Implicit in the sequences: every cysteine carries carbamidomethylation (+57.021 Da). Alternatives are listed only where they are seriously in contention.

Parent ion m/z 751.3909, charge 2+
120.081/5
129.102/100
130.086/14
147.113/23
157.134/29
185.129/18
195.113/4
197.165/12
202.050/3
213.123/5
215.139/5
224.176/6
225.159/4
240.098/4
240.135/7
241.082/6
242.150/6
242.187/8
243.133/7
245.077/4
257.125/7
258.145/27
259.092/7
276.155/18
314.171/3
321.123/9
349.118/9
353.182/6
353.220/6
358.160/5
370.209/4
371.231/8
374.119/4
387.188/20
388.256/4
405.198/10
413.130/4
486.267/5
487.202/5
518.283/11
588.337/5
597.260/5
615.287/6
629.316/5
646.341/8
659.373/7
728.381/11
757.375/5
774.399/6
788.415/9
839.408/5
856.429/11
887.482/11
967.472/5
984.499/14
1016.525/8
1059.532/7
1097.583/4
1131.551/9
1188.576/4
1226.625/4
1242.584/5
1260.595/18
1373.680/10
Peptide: KLEDELQQIEEK
Match confidence: very strong, 99%
Modifications: none
Matched intensity: 71%
Bonds covered: 11 of 11
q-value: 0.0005
Neutral mass: 1500.767 Da
Stretches of unproven order: none
Fragment annotation:
| m/z | ion |
|---|---|
| 147.113 | y1 |
| 276.155 | y2 |
| 405.198 | y3 |
| 518.283 | y4 |
| 646.341 | y5 |
| 774.399 | y6 |
| 887.482 | y7 |
| 1016.525 | y8 |
| 1131.551 | y9 |
| 1260.595 | y10 |
| 1373.680 | y11 |
| 242.187 | b2 |
| 371.231 | b3 |
| 728.381 | b6 |
| 984.499 | b8 |
| 1097.583 | b9 |
| 1226.625 | b10 |
| 129.102 | y1-H2O |
| 130.086 | y1-NH3 |
| 258.145 | y2-H2O |
| 387.188 | y3-H2O |
| 629.316 | y5-NH3 |
| 757.375 | y6-NH3 |
| 1242.584 | y10-H2O |
| 224.176 | b2-H2O |
| 225.159 | b2-NH3 |
| 353.220 | b3-H2O |
| 839.408 | b7-NH3 |
| 967.472 | b8-NH3 |
| 215.139 | internal LE-CO |
| 241.082 | internal EE-H2O |
| 242.150 | internal LQ |
| 243.133 | internal LE |
| 245.077 | internal ED |
| 257.125 | internal QQ |
| 259.092 | internal EE |
| 358.160 | internal LED |
| 370.209 | internal LQQ |
| 374.119 | internal EDE |
| 487.202 | internal LEDE |

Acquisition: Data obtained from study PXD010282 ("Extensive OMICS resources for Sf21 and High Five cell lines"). The study's record names Spodoptera frugiperda and Trichoplusia ni. Conditions of this sample: strain: Sf21; material: cells; extract: tryptic peptides, high pH reversed-phase prefractionated; method: MaxQuant Andromeda peak list, HCD FTMS. Digestion: trypsin. Fragment m/z values are singly charged equivalents where a charge could be assigned, and as recorded otherwise.